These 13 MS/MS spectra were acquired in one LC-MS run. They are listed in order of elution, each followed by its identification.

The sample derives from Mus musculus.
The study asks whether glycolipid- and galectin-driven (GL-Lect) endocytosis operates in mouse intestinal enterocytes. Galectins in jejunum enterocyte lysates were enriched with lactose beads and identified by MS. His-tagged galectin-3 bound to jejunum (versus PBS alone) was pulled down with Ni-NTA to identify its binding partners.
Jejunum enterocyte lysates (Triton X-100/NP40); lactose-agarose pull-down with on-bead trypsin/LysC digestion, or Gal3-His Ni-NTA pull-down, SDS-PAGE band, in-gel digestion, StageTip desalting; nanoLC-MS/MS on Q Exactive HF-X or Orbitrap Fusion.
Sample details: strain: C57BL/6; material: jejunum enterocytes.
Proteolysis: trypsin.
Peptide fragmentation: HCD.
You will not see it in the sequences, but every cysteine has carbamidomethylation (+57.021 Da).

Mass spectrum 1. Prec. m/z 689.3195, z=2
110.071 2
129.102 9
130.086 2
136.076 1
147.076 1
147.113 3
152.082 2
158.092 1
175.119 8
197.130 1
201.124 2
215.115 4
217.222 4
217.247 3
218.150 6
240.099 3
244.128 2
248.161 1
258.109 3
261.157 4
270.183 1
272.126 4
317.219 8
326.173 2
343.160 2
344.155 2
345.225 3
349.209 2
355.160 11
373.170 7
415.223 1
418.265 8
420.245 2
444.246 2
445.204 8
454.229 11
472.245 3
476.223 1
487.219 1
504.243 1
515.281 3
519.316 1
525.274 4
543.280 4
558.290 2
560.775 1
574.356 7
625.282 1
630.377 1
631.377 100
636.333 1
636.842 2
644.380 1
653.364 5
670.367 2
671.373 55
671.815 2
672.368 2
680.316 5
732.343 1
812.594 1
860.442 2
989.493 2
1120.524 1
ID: EQMEKDIQDNK
Reliability: high, 90%
Labelled peaks:
y1-H2O 129.102
y1-NH3 130.086
y1 147.113
b2-H2O 240.099
y2-NH3 244.128
b2 258.109
y2 261.157
y4-NH3 487.219
y4 504.243
y9 2+ 560.775
prec-H2O 2+ 680.316
y7 860.442
y8 989.493
y9 1120.524

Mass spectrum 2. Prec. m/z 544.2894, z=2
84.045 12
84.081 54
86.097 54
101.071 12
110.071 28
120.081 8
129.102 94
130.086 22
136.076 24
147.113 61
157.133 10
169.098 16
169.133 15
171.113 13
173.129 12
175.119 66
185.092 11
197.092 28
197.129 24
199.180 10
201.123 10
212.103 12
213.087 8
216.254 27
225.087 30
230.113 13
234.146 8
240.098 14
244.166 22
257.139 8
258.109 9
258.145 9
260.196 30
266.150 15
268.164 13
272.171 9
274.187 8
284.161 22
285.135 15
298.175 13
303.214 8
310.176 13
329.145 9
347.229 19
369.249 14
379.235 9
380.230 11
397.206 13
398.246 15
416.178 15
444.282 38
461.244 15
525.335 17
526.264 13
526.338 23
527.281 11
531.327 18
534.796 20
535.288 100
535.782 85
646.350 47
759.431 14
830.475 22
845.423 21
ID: QEAIDEVKR
Reliability: very high, 99%
Labelled peaks:
immonium E-H2O 84.045
immonium K-NH3 84.081
immonium L/I 86.097
a1 101.071
y1 175.119
a2 230.113
b2-H2O 240.098
b2 258.109
y2 303.214
b3 329.145
y4 531.327
prec-H2O 2+ 535.288
prec-NH3 2+ 535.782
y5 646.350
y6 759.431
y7 830.475

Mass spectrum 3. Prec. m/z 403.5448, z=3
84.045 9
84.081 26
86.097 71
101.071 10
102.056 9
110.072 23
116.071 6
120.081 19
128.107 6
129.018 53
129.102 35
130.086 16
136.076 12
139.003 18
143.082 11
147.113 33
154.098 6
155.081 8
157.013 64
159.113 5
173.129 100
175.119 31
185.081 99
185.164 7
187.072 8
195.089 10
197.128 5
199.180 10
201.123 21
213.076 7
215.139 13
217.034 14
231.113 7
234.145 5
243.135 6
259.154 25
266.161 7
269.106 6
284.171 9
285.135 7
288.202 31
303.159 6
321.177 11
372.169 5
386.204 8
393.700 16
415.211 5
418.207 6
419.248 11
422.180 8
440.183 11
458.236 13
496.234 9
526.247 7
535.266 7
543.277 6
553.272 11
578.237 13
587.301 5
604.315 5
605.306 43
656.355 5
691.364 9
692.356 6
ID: GHSSALLQMHK
Reliability: very high, 99%
Labelled peaks:
immonium Q-NH3 84.045
immonium K-NH3 84.081
immonium L/I 86.097
immonium Q 101.071
immonium H 110.072
y1-H2O 129.102
y1-NH3 130.086
y1 147.113
b4 2+ 185.081
b2 195.089
y2-H2O 266.161
y2 284.171
y3 415.211
b5-H2O 422.180
b5 440.183
y4-NH3 526.247
b6-H2O 535.266
y4 543.277
b6 553.272
y5 656.355

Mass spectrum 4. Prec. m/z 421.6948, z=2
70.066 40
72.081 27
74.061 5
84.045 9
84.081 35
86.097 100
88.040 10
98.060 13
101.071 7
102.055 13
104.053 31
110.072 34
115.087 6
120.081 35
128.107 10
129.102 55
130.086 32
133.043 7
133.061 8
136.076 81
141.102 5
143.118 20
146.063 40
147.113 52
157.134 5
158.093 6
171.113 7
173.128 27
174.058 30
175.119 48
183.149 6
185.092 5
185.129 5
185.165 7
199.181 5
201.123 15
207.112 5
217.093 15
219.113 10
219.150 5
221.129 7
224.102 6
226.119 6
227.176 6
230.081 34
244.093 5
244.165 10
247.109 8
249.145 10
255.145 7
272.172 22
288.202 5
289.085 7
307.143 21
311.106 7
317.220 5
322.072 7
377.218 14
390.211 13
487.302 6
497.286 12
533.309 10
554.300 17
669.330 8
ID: [Acetyl]-MDGPQPR
Reliability: very high, 99%
Labelled peaks:
immonium P 70.066
immonium Q-NH3 84.045
immonium D 88.040
immonium Q 101.071
immonium M 104.053
a1 146.063
y1-NH3 158.093
b1 174.058
y1 175.119
y4 2+ 249.145
y2-NH3 255.145
y2 272.172
b2 289.085
y4 497.286
y5 554.300
y6 669.330

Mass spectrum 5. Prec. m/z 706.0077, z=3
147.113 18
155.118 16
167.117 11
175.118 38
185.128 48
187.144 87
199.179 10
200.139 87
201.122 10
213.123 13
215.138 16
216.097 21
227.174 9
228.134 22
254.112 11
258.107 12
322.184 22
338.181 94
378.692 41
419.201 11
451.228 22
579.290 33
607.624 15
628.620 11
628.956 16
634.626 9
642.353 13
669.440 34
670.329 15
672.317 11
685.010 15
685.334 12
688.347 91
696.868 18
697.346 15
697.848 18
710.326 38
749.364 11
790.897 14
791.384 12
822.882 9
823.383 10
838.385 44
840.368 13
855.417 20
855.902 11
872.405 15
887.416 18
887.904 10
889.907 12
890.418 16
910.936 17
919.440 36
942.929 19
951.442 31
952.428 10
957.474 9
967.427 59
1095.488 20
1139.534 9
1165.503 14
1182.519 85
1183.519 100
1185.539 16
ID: TIQEM[Oxidation]QQKLEDFRDYR
Reliability: very high, 99%
Labelled peaks:
y1 175.118
a2 187.144
b2 215.138
y2 338.181
y5 2+ 378.692
internal DFR 419.201
y14 3+ 634.626
b11-NH3 2+ 672.317
y10 2+ 685.334
y11 2+ 749.364
y12-CH4SO 2+ 790.897
y12 2+ 822.882
y12 2+ isotope 823.383
y13-CH4SO 2+ 855.417
y13 2+ 887.416
b14 2+ 889.907
y14-CH4SO 2+ 919.440
y14-NH3 2+ 942.929
y14 2+ 951.442

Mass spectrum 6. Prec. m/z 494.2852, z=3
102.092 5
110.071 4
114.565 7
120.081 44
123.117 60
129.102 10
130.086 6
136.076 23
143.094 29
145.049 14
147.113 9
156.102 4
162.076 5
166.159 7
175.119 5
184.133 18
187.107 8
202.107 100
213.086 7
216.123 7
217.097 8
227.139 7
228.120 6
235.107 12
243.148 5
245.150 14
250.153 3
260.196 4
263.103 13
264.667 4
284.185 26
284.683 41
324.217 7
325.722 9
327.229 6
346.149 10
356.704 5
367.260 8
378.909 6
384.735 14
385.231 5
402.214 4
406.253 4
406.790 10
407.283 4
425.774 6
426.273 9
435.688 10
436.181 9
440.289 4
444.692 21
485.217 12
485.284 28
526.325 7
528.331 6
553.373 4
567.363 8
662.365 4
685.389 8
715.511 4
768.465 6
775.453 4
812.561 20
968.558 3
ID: FDVSGYPTIKILK
Reliability: high, 90%
Labelled peaks:
immonium F 120.081
y1-H2O 129.102
y1-NH3 130.086
immonium Y 136.076
y1 147.113
a2 235.107
y2 260.196
b2 263.103
y6 715.511
y7 812.561

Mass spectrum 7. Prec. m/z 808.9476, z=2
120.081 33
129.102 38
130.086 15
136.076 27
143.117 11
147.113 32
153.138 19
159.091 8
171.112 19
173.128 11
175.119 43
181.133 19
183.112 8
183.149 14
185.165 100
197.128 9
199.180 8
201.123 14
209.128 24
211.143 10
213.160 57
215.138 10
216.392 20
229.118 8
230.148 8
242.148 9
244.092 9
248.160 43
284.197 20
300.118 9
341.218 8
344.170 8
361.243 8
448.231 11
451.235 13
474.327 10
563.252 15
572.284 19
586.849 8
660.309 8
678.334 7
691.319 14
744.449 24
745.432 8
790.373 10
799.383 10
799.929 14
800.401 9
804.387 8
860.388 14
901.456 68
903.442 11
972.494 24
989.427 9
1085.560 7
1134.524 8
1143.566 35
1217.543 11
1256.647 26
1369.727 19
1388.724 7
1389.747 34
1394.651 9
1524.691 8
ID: SLEDRVAASVDLITK
Reliability: high, 90%
Labelled peaks:
y1-H2O 129.102
y1-NH3 130.086
y1 147.113
a2 173.128
b2-H2O 183.112
b2 201.123
y2-H2O 230.148
internal VAA 242.148
y2 248.160
y3 361.243
y4 474.327
b11 2+ 572.284
y11 2+ 586.849
b11 1143.566
b12 1256.647
b13 1369.727

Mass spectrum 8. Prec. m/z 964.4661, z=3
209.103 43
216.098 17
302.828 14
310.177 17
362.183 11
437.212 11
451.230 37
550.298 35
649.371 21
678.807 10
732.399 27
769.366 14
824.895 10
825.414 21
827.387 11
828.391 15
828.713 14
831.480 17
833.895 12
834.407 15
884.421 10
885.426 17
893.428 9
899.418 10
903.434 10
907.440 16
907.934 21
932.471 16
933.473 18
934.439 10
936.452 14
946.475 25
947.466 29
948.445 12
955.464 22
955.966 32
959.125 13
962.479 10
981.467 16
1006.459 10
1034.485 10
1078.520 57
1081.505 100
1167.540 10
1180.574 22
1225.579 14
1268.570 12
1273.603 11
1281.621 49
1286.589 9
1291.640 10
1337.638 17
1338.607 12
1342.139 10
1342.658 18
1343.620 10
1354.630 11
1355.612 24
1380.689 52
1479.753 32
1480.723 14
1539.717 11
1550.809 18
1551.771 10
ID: HALDFIQHFNEGKEFPPCSIDVYK
Reliability: high, 90%
Labelled peaks:
b2 209.103
y2 310.177
b4 437.212
b13 2+ 769.366
b14-H2O 2+ 824.895
b7 825.414
b14 2+ 833.895
y7 884.421
b15 2+ 907.440
b15 2+ isotope 907.934
b16-NH3 2+ 947.466
b16 2+ 955.966
b8 962.479
y8 981.467
y9 1078.520
y10 1225.579
y22 2+ 1342.139
y11 1354.630

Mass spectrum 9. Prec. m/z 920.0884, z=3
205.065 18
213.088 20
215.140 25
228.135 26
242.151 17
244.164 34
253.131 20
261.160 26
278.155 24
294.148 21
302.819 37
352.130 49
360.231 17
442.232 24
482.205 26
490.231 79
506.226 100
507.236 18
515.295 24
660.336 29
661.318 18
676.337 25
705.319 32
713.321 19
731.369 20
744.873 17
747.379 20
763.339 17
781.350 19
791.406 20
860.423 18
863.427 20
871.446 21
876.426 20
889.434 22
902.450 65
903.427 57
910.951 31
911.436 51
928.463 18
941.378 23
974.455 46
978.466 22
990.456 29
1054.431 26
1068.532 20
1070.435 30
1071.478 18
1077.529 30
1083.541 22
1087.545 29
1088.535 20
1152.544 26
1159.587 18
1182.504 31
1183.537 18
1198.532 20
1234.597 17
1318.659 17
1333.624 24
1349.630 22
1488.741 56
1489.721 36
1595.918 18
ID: DGTAHPAMCLQNLDM[Oxidation]LNEAGLPDMK
Reliability: high, 85%
Labelled peaks:
internal AGL 242.151
y2 278.155
b5 482.205
y4 490.231
y6 660.336
b13 2+ 705.319
y7 731.369
y8 860.423
b9 941.378
y9 974.455
b10 1054.431
y10 1087.545
b11 1182.504
b22 2+ 1183.537
y21-H2O 2+ 1198.532
y11 1234.597
y12 1349.630

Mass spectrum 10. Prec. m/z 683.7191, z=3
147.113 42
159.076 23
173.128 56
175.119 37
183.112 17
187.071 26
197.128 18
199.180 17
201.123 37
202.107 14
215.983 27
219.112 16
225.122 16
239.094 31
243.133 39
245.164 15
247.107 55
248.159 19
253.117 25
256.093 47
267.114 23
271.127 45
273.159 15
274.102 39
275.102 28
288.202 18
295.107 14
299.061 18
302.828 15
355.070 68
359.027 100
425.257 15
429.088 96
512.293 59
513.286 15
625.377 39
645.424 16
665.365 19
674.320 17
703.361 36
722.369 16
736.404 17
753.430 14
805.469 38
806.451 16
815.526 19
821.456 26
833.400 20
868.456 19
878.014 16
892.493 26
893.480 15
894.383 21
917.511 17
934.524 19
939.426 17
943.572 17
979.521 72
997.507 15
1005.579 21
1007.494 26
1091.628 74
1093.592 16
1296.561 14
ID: M[Oxidation]FGIDKDAIVQAVKGLVTK
Reliability: high, 90%
Labelled peaks:
y1 147.113
y2 248.159
a2 267.114
b2 295.107
y6 645.424
y8 815.526
y17 2+ 878.014
b17-H2O 2+ 892.493
b8 894.383
y9 943.572
b9 1007.494

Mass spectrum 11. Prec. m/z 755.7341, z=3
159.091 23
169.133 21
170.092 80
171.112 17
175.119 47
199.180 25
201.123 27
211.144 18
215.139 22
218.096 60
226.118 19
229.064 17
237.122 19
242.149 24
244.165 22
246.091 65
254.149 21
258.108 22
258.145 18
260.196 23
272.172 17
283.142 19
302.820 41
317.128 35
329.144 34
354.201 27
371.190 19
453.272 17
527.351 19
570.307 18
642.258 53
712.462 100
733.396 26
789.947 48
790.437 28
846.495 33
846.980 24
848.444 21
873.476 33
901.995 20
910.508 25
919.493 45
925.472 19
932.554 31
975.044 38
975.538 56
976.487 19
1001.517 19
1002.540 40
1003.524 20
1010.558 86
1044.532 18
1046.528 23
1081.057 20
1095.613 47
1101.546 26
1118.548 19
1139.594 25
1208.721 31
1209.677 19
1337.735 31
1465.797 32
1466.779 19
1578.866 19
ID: NMAEQIIQEIYSQVQSKKK
Reliability: very high, 99%
Labelled peaks:
a2 218.096
b2-NH3 229.064
b2 246.091
b3 317.128
internal AEQ 329.144
internal EQI 371.190
y12 2+ 733.396
y13 2+ 789.947
y14 2+ 846.495
y15-NH3 2+ 901.995
y15 2+ 910.508
y8 932.554
y16 2+ 975.044
y16 2+ isotope 975.538
y17 2+ 1010.558
y9 1095.613
y10 1208.721
y11 1337.735
y12 1465.797
y13 1578.866

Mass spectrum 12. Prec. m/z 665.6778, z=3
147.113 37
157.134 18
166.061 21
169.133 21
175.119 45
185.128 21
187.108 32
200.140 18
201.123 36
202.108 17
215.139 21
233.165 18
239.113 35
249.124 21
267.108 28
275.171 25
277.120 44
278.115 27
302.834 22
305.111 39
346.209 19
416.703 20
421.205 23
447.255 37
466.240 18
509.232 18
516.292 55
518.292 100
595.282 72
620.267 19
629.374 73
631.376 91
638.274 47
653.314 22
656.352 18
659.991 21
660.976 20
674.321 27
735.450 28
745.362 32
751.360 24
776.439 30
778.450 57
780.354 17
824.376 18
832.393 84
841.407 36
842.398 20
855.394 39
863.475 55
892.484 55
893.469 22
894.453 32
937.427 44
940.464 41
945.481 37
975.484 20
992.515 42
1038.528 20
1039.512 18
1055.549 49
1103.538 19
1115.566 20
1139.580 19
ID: LQDINQEVYNFLATAGAK
Reliability: very high, 99%
Labelled peaks:
y1 147.113
y2-H2O 200.140
y2-NH3 201.123
y3 275.171
y4 346.209
y5 447.255
y6 518.292
y7 631.376
prec-NH3 3+ 659.991
y8 778.450
b7-NH3 824.376
b7 841.407
y9 892.484
b8 940.464
y10-NH3 1038.528
y10 1055.549
b9 1103.538
Further peaks fit a co-eluting peptide: THNLEPYFESFINNLR, 3+, precursor 665.33. Ions: y1 175.119, b2 239.113, b4 466.240, y4 516.292, b5 595.282, y5 629.374, y6 776.439, b7 855.394, y7 863.475, y8 992.515, y9 1139.580

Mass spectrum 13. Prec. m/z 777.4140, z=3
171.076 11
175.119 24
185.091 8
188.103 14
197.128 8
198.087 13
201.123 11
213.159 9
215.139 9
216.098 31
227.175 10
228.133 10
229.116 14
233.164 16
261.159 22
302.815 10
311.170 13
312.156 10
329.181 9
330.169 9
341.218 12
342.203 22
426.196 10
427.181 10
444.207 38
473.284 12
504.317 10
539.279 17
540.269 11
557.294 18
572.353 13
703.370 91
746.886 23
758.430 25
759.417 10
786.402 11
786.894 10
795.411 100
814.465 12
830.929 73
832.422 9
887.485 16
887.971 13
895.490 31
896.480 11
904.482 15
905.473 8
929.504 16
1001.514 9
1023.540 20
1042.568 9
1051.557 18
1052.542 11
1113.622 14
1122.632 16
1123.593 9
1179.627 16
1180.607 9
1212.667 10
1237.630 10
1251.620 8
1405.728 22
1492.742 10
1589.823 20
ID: NTLDLIAPSPADVQHWVQGLR
Reliability: very high, 99%
Labelled peaks:
y1 175.119
internal PS 185.091
a2 188.103
internal TL-H2O 197.128
b2-H2O 198.087
internal LD-CO 201.123
internal TL 215.139
b2 216.098
internal LI 227.175
internal VQ 228.133
internal LD 229.116
b3-H2O 311.170
b3-NH3 312.156
b3 329.181
internal TLD 330.169
internal LDL 342.203
b4-H2O 426.196
b4-NH3 427.181
b4 444.207
y4 473.284
b5-H2O 539.279
b5-NH3 540.269
b5 557.294
y5 572.353
y12 2+ 703.370
y13 2+ 746.886
y6 758.430
y14-H2O 2+ 786.402
b15 2+ 786.894
y14 2+ 795.411
y15 2+ 830.929
y16 2+ 887.485
y7 895.490
y18 2+ 1001.514
y8 1023.540
y9 1122.632
y10 1237.630
y12 1405.728
y13 1492.742
y14 1589.823